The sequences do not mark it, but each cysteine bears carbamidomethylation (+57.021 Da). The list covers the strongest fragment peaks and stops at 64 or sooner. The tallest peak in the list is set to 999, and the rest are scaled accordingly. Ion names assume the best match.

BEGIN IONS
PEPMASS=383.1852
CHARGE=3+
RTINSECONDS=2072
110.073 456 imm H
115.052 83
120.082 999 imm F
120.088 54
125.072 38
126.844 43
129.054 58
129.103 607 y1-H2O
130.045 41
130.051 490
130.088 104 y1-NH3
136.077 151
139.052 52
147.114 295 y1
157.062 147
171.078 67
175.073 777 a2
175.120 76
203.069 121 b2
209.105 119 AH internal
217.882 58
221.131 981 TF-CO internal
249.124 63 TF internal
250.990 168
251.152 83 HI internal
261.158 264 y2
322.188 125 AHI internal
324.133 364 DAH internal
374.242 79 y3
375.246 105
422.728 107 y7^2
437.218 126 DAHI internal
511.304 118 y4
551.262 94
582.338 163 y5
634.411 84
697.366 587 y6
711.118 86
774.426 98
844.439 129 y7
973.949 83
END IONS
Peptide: DSTFDAHINK (99%)
Modifications: none; Chemical formula: C49H74N14O18; Monoisotopic mass: 1146.5306 Da; Precursor error: +2.8 ppm; Share of listed intensity explained: 76%; Backbone bonds with an ion: 8 of 9; From protein: Protein kinase C theta type (PRKCQ, Q04759); Residues: 57-66; Protein's organism: Homo sapiens

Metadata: Species sampled: Homo sapiens. Precursor fragmentation: HCD.